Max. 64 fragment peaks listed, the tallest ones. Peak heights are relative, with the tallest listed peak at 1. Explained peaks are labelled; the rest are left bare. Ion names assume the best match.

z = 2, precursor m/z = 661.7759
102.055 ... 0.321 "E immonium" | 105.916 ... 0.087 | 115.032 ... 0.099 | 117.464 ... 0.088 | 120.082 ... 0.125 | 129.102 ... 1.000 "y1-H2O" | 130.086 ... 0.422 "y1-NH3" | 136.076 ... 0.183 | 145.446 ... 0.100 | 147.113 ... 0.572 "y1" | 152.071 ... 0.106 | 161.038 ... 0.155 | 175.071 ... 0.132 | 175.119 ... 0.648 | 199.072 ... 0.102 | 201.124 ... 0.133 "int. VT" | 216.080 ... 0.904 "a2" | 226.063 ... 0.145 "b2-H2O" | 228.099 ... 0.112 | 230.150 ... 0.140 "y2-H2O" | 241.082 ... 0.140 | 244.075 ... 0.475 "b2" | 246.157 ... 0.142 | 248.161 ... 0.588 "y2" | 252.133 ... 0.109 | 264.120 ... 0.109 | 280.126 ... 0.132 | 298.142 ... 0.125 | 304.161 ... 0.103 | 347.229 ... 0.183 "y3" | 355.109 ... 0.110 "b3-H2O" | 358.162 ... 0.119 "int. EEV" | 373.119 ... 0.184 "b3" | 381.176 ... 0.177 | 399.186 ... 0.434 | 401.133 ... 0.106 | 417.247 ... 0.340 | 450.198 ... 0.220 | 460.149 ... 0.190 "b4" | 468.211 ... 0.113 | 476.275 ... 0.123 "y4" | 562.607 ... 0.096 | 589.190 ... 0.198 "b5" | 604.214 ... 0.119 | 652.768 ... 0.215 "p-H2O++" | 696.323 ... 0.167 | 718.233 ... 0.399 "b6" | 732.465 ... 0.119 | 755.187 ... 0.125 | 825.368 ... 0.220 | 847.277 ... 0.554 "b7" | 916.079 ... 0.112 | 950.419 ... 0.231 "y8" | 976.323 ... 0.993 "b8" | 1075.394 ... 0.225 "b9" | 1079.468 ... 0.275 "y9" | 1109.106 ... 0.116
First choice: C(+57.02)T(-18.01)ESEEEEVTK 90%
Mods: carbamidomethylation on C1 and dehydration on T2
Theoretical neutral mass: 1321.5344 Da
Matched intensity: 62%
Backbone bonds with an ion: 9 of 10
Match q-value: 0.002
From protein: Ubiquitin carboxyl-terminal hydrolase 14 (USP14, P54578)
Species: Homo sapiens
Order not shown by the fragments: C1-T2

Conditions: The sample was sourced from Homo sapiens. Protein cleavage by trypsin. How were the spectra acquired? On Q Exactive Plus, using HCD.